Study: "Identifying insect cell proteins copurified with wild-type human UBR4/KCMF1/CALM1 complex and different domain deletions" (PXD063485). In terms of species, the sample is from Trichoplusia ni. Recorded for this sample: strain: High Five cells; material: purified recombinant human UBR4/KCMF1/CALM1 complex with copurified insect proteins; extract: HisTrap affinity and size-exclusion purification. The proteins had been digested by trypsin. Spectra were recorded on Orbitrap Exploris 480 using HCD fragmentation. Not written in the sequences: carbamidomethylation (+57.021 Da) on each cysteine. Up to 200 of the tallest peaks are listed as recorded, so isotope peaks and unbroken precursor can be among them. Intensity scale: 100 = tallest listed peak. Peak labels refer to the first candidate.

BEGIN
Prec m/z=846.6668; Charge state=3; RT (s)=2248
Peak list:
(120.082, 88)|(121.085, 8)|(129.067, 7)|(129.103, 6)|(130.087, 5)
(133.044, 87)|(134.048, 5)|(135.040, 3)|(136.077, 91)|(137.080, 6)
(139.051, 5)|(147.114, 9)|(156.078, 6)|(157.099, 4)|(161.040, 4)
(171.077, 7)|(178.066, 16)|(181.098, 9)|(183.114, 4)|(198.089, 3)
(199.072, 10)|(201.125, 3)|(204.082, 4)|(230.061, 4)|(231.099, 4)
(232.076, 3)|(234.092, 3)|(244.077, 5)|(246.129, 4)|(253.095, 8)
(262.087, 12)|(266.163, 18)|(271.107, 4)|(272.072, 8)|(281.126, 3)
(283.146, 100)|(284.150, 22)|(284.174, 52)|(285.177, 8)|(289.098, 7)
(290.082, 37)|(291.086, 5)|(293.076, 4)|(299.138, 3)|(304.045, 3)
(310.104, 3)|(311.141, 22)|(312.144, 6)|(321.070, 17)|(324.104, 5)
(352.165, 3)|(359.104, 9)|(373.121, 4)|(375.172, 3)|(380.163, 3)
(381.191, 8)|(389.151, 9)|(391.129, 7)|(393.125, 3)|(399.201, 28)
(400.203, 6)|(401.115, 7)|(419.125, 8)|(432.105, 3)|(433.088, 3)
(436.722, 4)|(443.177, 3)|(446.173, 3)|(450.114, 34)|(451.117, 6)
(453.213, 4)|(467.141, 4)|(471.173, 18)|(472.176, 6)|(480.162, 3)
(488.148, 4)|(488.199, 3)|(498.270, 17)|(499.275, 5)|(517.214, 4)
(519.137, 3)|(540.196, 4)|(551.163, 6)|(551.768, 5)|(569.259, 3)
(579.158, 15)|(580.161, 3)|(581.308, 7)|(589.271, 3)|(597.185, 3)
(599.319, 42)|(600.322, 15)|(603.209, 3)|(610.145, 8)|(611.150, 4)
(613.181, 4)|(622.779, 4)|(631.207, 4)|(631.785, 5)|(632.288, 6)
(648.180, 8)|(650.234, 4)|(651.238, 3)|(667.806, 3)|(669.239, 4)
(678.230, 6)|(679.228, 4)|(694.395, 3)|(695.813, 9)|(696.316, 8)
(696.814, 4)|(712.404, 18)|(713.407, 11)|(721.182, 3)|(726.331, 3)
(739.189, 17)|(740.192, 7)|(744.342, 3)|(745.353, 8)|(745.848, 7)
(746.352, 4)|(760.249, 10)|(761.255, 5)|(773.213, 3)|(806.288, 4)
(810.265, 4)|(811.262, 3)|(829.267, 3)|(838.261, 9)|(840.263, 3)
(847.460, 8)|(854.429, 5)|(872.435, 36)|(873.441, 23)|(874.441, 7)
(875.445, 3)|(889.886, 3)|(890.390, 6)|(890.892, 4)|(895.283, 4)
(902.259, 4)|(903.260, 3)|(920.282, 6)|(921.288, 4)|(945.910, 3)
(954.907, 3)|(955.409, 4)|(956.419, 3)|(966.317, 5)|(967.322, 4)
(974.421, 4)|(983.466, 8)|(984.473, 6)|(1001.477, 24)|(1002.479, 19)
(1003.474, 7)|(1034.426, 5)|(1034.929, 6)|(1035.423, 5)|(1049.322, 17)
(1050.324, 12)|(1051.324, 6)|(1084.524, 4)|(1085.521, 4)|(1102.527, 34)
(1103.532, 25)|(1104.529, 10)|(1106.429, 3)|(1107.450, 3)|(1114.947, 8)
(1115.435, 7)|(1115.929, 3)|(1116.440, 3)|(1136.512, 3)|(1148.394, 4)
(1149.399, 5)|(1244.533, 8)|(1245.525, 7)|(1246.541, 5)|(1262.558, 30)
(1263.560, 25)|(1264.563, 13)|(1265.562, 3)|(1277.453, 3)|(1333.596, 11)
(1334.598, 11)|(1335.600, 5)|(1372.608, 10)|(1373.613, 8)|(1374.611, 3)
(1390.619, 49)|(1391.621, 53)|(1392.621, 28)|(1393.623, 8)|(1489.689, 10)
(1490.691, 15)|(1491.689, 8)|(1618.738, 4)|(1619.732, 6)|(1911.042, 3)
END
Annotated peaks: 147.114: y1 +K, 284.174: y2 +H, 399.201: y3 +D, 498.270: y4 +V, 599.319: y5 +T, 712.404: y6 +L, 872.435: y7 +C, 436.722: y7++, 1001.477: y8 +E, 1102.527: y9 +T, 551.768: y9++, 1262.558: y10 +C, 631.785: y10++, 1333.596: y11 +A, 1390.619: y12 +G, 695.813: y12++, 1489.689: y13 +V, 745.353: y13++, 1618.738: y14 +E, 889.886: y15++ +C, 1034.426: y17++ +CE, 311.141: b2 +FY, 471.173: b3 +C, 631.207: b4 +C, 760.249: b5 +E, 920.282: b6 +C, 1049.322: b7 +E, 1148.394: b8 +V, 129.103: y1-H2O, 130.087: y1-NH3, 266.163: y2-H2O, 381.191: y3-H2O, 581.308: y5-H2O, 694.395: y6-H2O, 854.429: y7-H2O, 983.466: y8-H2O, 1084.524: y9-H2O, 622.779: y10-H2O++, 1372.608: y12-H2O, 283.146: a2, 443.177: a3, 603.209: a4, 129.067: int(GA), 157.099: int(VG), 183.114: int(TV-H2O), 201.125: int(TV), 204.082: int(AC-CO), 231.099: int(TE), 232.076: int(AC), 234.092: int(CT-CO), 244.077: int(CT-H2O), 253.095: int(DH), 262.087: int(CT), 272.072: int(CE-H2O), 289.098: int(GAC), 290.082: int(CE), 293.076: int(CC-CO), 321.070: int(CC), 324.104: int(YC), 352.165: int(VDH), 373.121: int(CTE-H2O), 375.172: int(CLT), 389.151: int(CEV), 391.129: int(CTE), 401.115: int(ECE-H2O), 419.125: int(ECE), 432.105: int(CCE-H2O), 446.173: int(CEVG), 450.114: int(CCE), 453.213: int(TVDH), 551.163: int(CTEC), 579.158: int(CECE), 610.145: int(CCEC), 613.181: int(YCCE), 120.082: imm(F), 133.044: imm(C(cam)), 136.077: imm(Y), 121.085: imm(F) iso1, 134.048: imm(C(cam)) iso1, 137.080: imm(Y) iso1, 284.150: a2 iso1, 285.177: y2 iso1, 291.086: int(CE) iso1, 312.144: b2 iso1, 400.203: y3 iso1, 451.117: int(CCE) iso1, 472.176: b3 iso1, 499.275: y4 iso1, 580.161: int(CECE) iso1, 600.322: y5 iso1, 611.150: int(CCEC) iso1, 632.288: y10++ iso1, 696.316: y12++ iso1, 696.814: y12++ iso2, 713.407: y6 iso1, 745.848: y13++ iso1, 746.352: y13++ iso2, 761.255: b5 iso1, 873.441: y7 iso1, 874.441: y7 iso2, 875.445: y7 iso3, 890.390: y15++ iso1, 890.892: y15++ iso2, 921.288: b6 iso1, 984.473: y8-H2O iso1, 1002.479: y8 iso1, 1003.474: y8 iso2, 1034.929: y17++ iso1, 1035.423: y17++ iso2, 1050.324: b7 iso1, 1051.324: b7 iso2, 1085.521: y9-H2O iso1, 1103.532: y9 iso1, 1104.529: y9 iso2, 1149.399: b8 iso1, 1263.560: y10 iso1, 1264.563: y10 iso2, 1265.562: y10 iso3, 1334.598: y11 iso1, 1335.600: y11 iso2, 1373.613: y12-H2O iso1, 1374.611: y12-H2O iso2, 1391.621: y12 iso1, 1392.621: y12 iso2, 1393.623: y12 iso3, 1490.691: y13 iso1, 1491.689: y13 iso2, 1619.732: y14 iso1
Candidate: FYCCECEVGACTECLTVDHK
P(correct): 99%
Other possibilities: n/a
Molecular formula: C103H156N28O37S5
Calculated monoisotopic mass: 2536.9790 Da
Precursor mass error: -0.2 ppm
Intensity explained: 83%
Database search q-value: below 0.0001
Source protein: Brain tumor protein-like (LOC113508404, A0A7E5X1Z5)
Protein positions: 186-205
Neutral mass: 2536.979 Da
Residues the ladder does not order: F1-Y2